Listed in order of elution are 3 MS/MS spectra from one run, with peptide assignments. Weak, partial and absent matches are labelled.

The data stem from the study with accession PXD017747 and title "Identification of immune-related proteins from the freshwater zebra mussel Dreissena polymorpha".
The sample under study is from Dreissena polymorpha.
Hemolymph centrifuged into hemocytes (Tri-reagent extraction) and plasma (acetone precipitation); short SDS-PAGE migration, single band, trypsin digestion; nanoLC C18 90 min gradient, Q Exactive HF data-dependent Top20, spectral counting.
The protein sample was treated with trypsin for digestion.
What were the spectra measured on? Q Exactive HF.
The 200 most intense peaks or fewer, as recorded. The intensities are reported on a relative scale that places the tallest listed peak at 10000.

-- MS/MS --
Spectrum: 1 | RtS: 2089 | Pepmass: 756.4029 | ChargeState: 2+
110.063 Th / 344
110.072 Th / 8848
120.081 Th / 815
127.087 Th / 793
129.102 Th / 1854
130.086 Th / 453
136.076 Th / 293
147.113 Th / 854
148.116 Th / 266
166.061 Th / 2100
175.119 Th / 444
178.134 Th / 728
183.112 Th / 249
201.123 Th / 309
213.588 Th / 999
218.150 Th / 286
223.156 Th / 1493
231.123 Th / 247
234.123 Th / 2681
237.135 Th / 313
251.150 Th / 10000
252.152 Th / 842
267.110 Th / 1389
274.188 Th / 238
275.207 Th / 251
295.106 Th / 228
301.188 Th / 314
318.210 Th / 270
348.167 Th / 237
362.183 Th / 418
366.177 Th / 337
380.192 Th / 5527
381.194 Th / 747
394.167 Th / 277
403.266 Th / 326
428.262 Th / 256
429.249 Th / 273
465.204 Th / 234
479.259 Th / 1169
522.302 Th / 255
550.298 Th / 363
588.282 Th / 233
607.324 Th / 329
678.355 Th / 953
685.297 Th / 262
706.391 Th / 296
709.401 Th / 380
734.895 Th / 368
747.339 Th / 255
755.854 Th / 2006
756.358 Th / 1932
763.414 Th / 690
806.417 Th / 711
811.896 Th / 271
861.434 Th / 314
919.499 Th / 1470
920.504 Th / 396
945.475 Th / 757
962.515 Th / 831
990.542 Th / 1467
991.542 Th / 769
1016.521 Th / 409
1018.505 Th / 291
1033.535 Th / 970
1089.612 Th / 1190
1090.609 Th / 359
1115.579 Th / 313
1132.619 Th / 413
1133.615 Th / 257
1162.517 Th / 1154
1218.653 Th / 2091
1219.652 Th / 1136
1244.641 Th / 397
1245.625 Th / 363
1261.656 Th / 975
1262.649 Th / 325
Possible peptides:
1) LHEVAGVSC(cam)LQK(carb)K, probable, 85%
2) other, outside chance, 15%
Bonds covered: 8 of 12
What each peak is:
ion	m/z
immonium H	110.07
y1-H2O	129.10
y1-NH3	130.09
y1	147.11
y1 iso1	148.12
a2	223.16
b2	251.15
b2 iso1	252.15
int HE	267.11
y2-NH3	301.19
y2	318.21
int HEV-H2O	348.17
b3-H2O	362.18
int HEV	366.18
b3	380.19
b3 iso1	381.19
y3-H2O	428.26
y3-NH3	429.25
b4	479.26
a5	522.30
b5	550.30
b6	607.32
b7	706.39
y6	806.42
y8-NH3	945.48
y8	962.52
y9-NH3	1016.52
y9	1033.54
y10-NH3	1115.58
y10	1132.62
y10 iso1	1133.62
y11-NH3	1244.64
y11	1261.66
y11 iso1	1262.65

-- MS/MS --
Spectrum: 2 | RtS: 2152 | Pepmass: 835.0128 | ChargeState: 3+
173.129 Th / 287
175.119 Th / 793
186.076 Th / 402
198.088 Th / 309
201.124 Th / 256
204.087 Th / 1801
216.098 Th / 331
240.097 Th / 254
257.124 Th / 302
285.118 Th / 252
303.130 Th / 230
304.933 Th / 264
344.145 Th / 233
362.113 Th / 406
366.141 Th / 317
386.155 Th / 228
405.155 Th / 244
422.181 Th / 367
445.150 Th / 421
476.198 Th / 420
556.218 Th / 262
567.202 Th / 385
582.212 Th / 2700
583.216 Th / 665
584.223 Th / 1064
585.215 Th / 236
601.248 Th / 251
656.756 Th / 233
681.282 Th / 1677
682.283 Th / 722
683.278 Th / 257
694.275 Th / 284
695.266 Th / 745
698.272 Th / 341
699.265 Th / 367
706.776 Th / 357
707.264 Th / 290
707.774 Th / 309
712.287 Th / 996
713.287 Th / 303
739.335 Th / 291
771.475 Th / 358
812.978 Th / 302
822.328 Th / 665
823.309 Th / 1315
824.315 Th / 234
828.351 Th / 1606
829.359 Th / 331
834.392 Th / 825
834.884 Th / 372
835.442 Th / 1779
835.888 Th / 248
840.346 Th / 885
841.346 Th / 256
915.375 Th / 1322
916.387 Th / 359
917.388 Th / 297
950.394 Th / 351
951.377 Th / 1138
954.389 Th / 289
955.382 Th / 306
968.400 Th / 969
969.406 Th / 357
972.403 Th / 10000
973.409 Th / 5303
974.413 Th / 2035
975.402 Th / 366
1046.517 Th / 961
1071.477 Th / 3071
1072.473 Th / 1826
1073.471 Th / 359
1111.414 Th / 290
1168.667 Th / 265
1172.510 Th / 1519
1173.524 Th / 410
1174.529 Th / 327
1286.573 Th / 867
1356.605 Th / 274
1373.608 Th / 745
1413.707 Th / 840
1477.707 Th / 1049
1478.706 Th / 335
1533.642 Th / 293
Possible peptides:
1) QTHGC(cam)EQQC(cam)SNTVGSFVC(cam)SC(cam)R with an M+1 precursor, probable, 90%
Bonds covered: 13 of 20
What each peak is:
ion	m/z
int TV-CO	173.13
y1	175.12
int NT-H2O	198.09
int TV	201.12
b4-NH3^2	204.09
int NT	216.10
int QQ	257.12
int SNT-H2O	285.12
int SNT	303.13
int C(cam)SN	362.11
y3-NH3	405.16
y3	422.18
b8-H2O^2	476.20
b5-NH3	567.20
y4	582.21
y4 iso1	583.22
b5	584.22
b11-H2O^2	656.76
y5	681.28
y5 iso1	682.28
b6-H2O	695.27
b12-H2O^2	707.26
y14-H2O^2	822.33
b7-H2O	823.31
b7-H2O iso1	824.32
y6	828.35
y6 iso1	829.36
y7	915.38
b8-H2O	951.38
y8-H2O	954.39
y8-NH3	955.38
y8	972.40
y8 iso1	973.41
y8 iso2	974.41
y9	1071.48
y9 iso1	1072.47
y9 iso2	1073.47
b9-H2O	1111.41
y10	1172.51
y11	1286.57
y12	1373.61
y13	1533.64

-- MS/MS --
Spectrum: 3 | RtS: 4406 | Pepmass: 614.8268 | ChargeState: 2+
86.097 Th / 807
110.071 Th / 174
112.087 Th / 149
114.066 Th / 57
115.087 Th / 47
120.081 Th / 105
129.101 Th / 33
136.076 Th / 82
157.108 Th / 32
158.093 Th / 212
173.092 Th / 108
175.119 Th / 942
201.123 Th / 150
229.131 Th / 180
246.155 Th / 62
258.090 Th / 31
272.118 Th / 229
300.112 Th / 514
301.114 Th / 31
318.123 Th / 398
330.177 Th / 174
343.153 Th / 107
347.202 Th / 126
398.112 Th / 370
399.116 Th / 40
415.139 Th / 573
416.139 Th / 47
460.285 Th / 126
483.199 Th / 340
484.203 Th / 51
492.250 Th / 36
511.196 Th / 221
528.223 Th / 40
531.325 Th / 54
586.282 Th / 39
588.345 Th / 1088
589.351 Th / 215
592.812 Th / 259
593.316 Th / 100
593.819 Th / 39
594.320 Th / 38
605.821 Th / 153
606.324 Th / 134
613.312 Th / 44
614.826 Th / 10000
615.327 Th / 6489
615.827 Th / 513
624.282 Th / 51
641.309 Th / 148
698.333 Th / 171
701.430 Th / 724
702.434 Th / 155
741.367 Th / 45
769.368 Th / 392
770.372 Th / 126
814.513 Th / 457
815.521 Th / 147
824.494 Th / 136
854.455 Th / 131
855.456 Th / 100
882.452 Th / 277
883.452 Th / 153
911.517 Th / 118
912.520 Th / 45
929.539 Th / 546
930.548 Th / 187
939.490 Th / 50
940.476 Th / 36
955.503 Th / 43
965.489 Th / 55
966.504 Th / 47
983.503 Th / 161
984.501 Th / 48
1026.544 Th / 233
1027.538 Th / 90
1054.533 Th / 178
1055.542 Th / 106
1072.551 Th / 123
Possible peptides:
1) C(pyrocam)RDIIGALTAR, favoured, 75%
2) other, outside chance, 25%
What each peak is:
ion	m/z
immonium L/I	86.10
immonium R-NH3	112.09
y1-H2O	157.11
y1-NH3	158.09
int TA	173.09
y1	175.12
y2-NH3	229.13
y2	246.16
a2	272.12
b2	300.11
b2 iso1	301.11
y3-NH3	330.18
y3	347.20
b3-NH3	398.11
b3-NH3 iso1	399.12
b3	415.14
b3 iso1	416.14
y4	460.29
b9^2	492.25
b4-NH3	511.20
b4	528.22
y5	531.33
y6	588.35
y6 iso1	589.35
prec-H2O^2	605.82
prec-H2O^2 iso1	606.32
a5	613.31
prec^2	614.83
prec^2 iso1	615.33
prec^2 iso2	615.83
b5-NH3	624.28
b5	641.31
b6	698.33
y7	701.43
y7 iso1	702.43
a7	741.37
b7	769.37
b7 iso1	770.37
y8	814.51
y8 iso1	815.52
a8	854.46
a8 iso1	855.46
b8	882.45
b8 iso1	883.45
y9	929.54
y9 iso1	930.55
a9	955.50
b9-H2O	965.49
b9	983.50
b9 iso1	984.50
a10	1026.54
b10	1054.53
b10 iso1	1055.54